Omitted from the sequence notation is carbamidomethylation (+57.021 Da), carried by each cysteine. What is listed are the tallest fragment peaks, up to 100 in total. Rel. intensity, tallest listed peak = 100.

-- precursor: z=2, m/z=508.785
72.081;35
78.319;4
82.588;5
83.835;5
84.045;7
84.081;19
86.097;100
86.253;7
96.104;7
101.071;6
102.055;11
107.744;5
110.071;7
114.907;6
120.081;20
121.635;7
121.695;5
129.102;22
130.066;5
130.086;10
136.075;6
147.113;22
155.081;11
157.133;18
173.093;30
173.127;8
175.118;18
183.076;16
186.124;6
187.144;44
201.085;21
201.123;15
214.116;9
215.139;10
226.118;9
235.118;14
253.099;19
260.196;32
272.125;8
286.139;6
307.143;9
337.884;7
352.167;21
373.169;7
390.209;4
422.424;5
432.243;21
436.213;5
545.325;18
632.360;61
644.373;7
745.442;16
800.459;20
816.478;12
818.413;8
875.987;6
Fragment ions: 147.113 [y(1)]; 260.196 [y(2)]; 432.243 [y(4)]; 545.325 [y(5)]; 632.360 [y(6)]; 745.442 [y(7)]; 816.478 [y(8)]; 201.085 [b(2)]; 272.125 [b(3)]; 129.102 [y(1)-18]; 130.086 [y(1)-17]; 183.076 [b(2)-18]; 102.055 [a(1)]; 173.093 [a(2)]; 173.127 [internal-LS-28]; 201.123 [internal-LS]; 286.139 [internal-LGD]; 373.169 [internal-SLGD]; 84.045 [immonium E-18]; 84.081 [immonium K-17]; 86.097 [immonium L/I]
Ranked matches:
1) EAALSLGDLK 0.99
PTMs: none
Chemical formula: C44H77N11O16
Matched intensity: 55%
Bond coverage: 7 of 9
Neutral mass: 1015.555 Da
Order taken from the database: E1-A2, G7-D8

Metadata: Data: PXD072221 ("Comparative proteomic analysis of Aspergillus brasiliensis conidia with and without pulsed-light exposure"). The specimen is from Aspergillus brasiliensis CBS 101740. Experimental condition: strain: CBS 101740; material: conidia; treatment: pulsed light; dose: 1.24 J/cm2. Proteins were cut into peptides with trypsin. The spectra were recorded on Q Exactive HF.